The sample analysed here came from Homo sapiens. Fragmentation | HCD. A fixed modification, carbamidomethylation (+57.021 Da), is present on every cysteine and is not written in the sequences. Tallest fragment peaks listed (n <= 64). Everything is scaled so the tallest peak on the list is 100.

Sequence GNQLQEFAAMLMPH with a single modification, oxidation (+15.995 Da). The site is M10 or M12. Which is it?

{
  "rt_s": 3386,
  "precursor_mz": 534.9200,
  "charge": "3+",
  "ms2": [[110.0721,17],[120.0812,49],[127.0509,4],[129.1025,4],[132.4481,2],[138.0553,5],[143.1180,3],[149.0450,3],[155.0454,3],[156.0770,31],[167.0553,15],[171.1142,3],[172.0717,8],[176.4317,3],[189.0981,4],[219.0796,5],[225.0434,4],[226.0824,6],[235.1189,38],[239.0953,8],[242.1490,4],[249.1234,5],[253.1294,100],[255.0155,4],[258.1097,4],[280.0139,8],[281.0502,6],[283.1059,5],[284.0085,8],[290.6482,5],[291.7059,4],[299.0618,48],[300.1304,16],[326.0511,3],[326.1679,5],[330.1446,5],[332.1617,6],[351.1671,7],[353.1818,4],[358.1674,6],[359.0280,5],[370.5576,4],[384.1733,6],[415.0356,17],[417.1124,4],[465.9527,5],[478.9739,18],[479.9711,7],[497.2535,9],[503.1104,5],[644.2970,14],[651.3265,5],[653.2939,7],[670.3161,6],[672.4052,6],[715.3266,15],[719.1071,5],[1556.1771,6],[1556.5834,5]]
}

On the basis of y_3 at 384.1733 and y_4 at 497.2535, the site that fits is M10, not M12. So it is M10: GNQLQEFAAM[+15.9949]LMPH.

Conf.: 99%
Peak identities:
mz,ion
110.0721,Imm-H
120.0812,Imm-F
155.0454,b_2-NH3
156.0770,y_1
172.0717,b_2
219.0796,internal-AM[+15.9949]
235.1189,y_2-H2O
242.1490,internal-QL
253.1294,y_2
258.1097,internal-QE
283.1059,b_3-NH3
300.1304,b_3
326.1679,y_6-CH4SO 2+
332.1617,internal-AM[+15.9949]L
358.1674,y_6 2+
384.1733,y_3
497.2535,y_4
651.3265,y_6-CH4SO
653.2939,b_6-NH3
670.3161,b_6
715.3266,y_6